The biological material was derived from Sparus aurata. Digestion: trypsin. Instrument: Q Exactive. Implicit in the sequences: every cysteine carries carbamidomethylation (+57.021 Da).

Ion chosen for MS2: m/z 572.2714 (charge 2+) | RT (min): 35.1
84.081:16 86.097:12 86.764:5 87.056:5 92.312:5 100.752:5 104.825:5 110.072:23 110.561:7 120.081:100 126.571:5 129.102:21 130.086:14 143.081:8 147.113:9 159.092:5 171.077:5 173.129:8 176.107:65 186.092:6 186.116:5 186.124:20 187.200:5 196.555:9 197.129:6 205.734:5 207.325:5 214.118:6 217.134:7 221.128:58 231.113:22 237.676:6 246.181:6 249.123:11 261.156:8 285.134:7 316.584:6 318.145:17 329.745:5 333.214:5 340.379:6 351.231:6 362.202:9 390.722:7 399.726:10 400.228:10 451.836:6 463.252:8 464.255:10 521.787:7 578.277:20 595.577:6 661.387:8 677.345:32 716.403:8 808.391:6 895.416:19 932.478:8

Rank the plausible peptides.
FTSMVDTTNK, probability 99%

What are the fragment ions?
{"Imm-K-NH3": 84.081, "Imm-N": 87.056, "Imm-F": 120.081, "y1-H2O": 129.102, "y1-NH3": 130.086, "y1": 147.113, "a2": 221.128, "b2-H2O": 231.113, "b2": 249.123, "y2": 261.156, "b3-H2O": 318.145, "y3": 362.202, "y4": 463.252, "y5": 578.277, "y6": 677.345, "y7": 808.391, "y8": 895.416}